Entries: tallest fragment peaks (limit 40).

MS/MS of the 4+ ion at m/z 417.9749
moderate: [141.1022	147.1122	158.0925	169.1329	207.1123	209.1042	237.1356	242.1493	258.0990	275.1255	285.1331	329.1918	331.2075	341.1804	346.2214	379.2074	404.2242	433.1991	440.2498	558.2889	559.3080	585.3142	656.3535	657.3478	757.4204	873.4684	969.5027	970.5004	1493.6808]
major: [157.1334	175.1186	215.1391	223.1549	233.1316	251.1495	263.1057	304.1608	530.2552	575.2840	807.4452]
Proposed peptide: LALQHHPDKVPEER
Confidence: highly likely
PTMs: none
Chemical formula: C73H117N23O22
Theoretical neutral mass: 1667.8744 Da
Cleavages seen: 6 of 13
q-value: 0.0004
From protein: DnaJ protein xdj1 (MMYC01_207777, A0A175VW78)
Location: 37-50
Organism: Madurella mycetomatis
Precursor neutral mass: 1667.870 Da
Assigned peaks: 157.1334 a2; 158.0925 y1-NH3; 175.1186 y1; 304.1608 y2; 341.1804 int. PDK; 379.2074 y6²⁺; 433.1991 y3; 440.2498 int. PDKV; 530.2552 y4; 757.4204 y6; 969.5027 y8; 970.5004 y8+i

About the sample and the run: Organism: Madurella mycetomatis. Sample details: strain: MM55; material: mycelia; treatment: iron limitation; time: 7 days; medium: iron-deplete yeast nitrogen base with glucose and glutamine, pH 6.5; extract: SDS lysate, FASP tryptic digest. Digestion: trypsin. Fragment spectra were generated by HCD and measured on Q Exactive.